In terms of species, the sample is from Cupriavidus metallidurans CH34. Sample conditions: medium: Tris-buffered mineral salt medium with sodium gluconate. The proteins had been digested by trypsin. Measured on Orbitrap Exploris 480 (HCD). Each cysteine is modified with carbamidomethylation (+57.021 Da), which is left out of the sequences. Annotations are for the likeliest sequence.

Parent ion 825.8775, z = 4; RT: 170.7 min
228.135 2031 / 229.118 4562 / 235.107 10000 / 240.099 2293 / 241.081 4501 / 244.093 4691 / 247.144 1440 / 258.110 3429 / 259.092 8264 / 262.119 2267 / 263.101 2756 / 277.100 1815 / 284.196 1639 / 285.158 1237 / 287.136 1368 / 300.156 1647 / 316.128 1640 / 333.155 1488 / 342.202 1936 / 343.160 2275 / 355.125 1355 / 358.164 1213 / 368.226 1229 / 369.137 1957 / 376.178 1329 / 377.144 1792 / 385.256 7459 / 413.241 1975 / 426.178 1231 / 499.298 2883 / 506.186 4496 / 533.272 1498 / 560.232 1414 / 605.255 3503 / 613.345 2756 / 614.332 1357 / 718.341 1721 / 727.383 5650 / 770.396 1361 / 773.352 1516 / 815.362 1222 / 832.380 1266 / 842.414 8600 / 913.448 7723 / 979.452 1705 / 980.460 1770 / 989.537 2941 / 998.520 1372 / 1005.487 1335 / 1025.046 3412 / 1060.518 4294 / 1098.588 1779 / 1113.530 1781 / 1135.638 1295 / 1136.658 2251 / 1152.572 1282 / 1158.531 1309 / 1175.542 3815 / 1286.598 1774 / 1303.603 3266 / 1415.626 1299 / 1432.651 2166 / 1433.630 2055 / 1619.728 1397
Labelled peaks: 385.26 [y3]; 499.30 [y4]; 613.35 [y5]; 727.38 [y6]; 842.41 [y7]; 913.45 [y8]; 1060.52 [y9]; 1175.54 [y10]; 1303.60 [y11]; 1432.65 [y12]; 263.10 [b2]; 377.14 [b3]; 506.19 [b4]; 605.26 [b5]; 718.34 [b6]; 832.38 [b7]; 979.45 [b8]; 368.23 [y3-NH3]; 1158.53 [y10-NH3]; 1415.63 [y12-NH3]; 815.36 [b7-NH3]; 235.11 [a2]; 228.14 [internal IN]; 229.12 [internal EV]; 240.10 [internal EQ-H2O]; 241.08 [internal EE-H2O]; 244.09 [internal NE]; 247.14 [internal FV]; 258.11 [internal EQ]; 259.09 [internal EE]; 262.12 [internal FN]; 316.13 [internal WE]; 333.16 [internal NFA]; 342.20 [internal EVI]; 343.16 [internal NEV]; 358.16 [internal VEE]; 980.46 [b8 isotope]
Sequence: DFNEVINFAFVEEQWEQDFADNNNPIR
ID confidence: 99%
Modifications: none
Chemical formula: C148H206N38O49
Bond coverage: 17 of 26
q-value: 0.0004
Protein's organism: Cupriavidus metallidurans